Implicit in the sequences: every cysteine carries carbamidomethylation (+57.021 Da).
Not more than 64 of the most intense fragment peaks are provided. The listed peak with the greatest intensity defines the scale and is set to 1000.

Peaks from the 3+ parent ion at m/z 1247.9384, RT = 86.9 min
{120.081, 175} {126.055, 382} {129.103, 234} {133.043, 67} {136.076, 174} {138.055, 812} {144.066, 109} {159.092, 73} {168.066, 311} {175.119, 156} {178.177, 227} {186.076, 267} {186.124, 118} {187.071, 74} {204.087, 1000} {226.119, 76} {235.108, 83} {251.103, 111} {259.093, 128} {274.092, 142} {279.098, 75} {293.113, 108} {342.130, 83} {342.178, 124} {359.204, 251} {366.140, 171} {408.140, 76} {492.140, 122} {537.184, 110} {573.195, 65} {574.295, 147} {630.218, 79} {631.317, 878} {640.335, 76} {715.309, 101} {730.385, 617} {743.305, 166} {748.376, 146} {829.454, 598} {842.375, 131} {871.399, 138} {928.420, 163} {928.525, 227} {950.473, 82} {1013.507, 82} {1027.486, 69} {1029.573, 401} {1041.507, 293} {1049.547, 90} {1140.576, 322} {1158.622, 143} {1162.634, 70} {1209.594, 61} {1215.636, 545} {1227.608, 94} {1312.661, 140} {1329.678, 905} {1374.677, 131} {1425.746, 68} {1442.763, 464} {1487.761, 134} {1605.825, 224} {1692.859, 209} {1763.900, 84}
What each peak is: 120.081 = imm(F), 133.043 = imm(C(cam)), 136.076 = imm(Y), 175.119 = y1, 186.124 = internal-GK, 187.071 = internal-DA, 235.108 = internal-SF, 251.103 = internal-SY, 342.130 = internal-PED, 342.178 = y3-NH3, 359.204 = y3, 492.140 = internal-CSED, 573.195 = internal-PEDCA, 574.295 = y6, 630.218 = internal-PEDCAG, 631.317 = y7, 640.335 = b6, 730.385 = y8, 829.454 = y9, 871.399 = b8, 928.420 = b9, 928.525 = y10, 1013.507 = a10, 1029.573 = y11, 1041.507 = b10, 1140.576 = b11, 1158.622 = y12, 1209.594 = b12-H2O, 1215.636 = y13, 1227.608 = b12, 1312.661 = y14-NH3, 1329.678 = y14, 1374.677 = b13, 1425.746 = y15-NH3, 1442.763 = y15, 1487.761 = b14, 1605.825 = y16, 1692.859 = y17, 1763.900 = y18
Match: LGKPEDCAGIVSFLCSEDASYINGETVVVGGGTPSR
Estimated probability: 0.99
Chemical formula: C159H253N43O57S2 | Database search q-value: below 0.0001 | Source protein: Dehydrogenase/reductase SDR family member 4 (Dhrs4, Q99LB2) | Residues whose order the peaks leave open: L1-D6, C7-A8, C15-D18, G31-T33, P34-S35

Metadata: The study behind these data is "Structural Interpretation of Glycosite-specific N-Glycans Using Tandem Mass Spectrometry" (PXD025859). Proteins reduced (DTT), alkylated (iodoacetamide), trypsin digested twice, desalted on C18/HLB; intact glycopeptides enriched by Oasis MAX and/or ZIC-HILIC in different orders; some treated with exoglycosidases; LC-MS/MS on Orbitrap Fusion Lumos with stepped collision energy. Sample details: organism: Mus musculus; material: brain; treatment: untreated; extract: MAX glycopeptide enrichment. The proteins had been digested by trypsin. MS2 spectra: HCD, acquired on Orbitrap Fusion Lumos.